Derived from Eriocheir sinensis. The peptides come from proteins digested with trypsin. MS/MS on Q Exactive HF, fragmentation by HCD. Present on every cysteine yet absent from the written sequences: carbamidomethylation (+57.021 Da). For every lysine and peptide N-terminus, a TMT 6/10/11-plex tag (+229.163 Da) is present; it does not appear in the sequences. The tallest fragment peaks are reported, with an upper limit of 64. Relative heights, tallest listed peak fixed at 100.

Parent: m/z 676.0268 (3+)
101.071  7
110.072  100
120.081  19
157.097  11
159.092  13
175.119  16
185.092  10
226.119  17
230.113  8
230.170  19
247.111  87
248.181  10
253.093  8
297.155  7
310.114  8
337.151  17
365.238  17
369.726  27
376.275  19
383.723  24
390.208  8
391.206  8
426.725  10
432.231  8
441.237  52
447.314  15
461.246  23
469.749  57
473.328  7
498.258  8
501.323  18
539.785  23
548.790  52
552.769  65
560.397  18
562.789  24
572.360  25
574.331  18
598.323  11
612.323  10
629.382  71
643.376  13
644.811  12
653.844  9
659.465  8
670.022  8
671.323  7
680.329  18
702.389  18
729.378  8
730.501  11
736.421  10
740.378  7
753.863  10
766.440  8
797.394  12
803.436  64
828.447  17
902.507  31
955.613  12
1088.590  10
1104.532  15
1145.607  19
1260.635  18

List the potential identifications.
GTLAGHN[+0.9840]GWVTQIATNR (99%)

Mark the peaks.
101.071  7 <immonium Q>
110.072  100 <immonium H>
120.081  19 <?>
157.097  11 <?>
159.092  13 <immonium W>
175.119  16 <y1>
185.092  10 <?>
226.119  17 <?>
230.113  8 <int TQ>
230.170  19 <intact tag>
247.111  87 <?>
248.181  10 <?>
253.093  8 <int HN[+0.9840]>
297.155  7 <?>
310.114  8 <int GHN[+0.9840]>
337.151  17 <?>
365.238  17 <?>
369.726  27 <?>
376.275  19 <?>
383.723  24 <b6++>
390.208  8 <y3>
391.206  8 <?>
426.725  10 <?>
432.231  8 <b7-H2O++>
441.237  52 <b7++>
447.314  15 <?>
461.246  23 <y4>
469.749  57 <b8++>
473.328  7 <a3>
498.258  8 <?>
501.323  18 <b3>
539.785  23 <?>
548.790  52 <?>
552.769  65 <?>
560.397  18 <?>
562.789  24 <b9++>
572.360  25 <b4>
574.331  18 <y5>
598.323  11 <?>
612.323  10 <b10++>
629.382  71 <b5>
643.376  13 <?>
644.811  12 <?>
653.844  9 <b11-H2O++>
659.465  8 <?>
670.022  8 <p-H2O+++>
671.323  7 <?>
680.329  18 <?>
702.389  18 <y6>
729.378  8 <?>
730.501  11 <?>
736.421  10 <?>
740.378  7 <?>
753.863  10 <?>
766.440  8 <b6>
797.394  12 <?>
803.436  64 <y7>
828.447  17 <?>
902.507  31 <y8>
955.613  12 <?>
1088.590  10 <y9>
1104.532  15 <?>
1145.607  19 <y10>
1260.635  18 <y11>